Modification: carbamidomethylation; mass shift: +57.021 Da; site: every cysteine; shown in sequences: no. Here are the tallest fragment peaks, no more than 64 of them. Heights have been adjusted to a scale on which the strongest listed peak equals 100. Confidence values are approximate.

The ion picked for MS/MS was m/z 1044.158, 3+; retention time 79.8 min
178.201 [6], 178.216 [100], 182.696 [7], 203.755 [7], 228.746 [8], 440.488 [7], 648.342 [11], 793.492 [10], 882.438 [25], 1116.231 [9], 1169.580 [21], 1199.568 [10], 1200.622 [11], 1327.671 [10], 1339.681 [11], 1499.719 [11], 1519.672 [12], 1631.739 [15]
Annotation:
y7	882.438
y10	1169.580
b14	1631.739
y13	1499.719
y12	1339.681
y5	648.342
Top hit: ADQELMTYSHDNIICGITSVSFSK(+114.04)SGR
Confidence in the match: 60%
Runners-up: none

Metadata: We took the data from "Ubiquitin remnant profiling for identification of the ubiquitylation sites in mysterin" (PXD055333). Sample: Homo sapiens. Sample details: strain: HEK293T; material: cells; genotype: mysterin RING finger mutant (H4014N) overexpression; extract: K-ε-GG ubiquitin remnant peptide enrichment. Protein cleavage by trypsin. Run on Orbitrap Fusion Lumos, fragmented with HCD.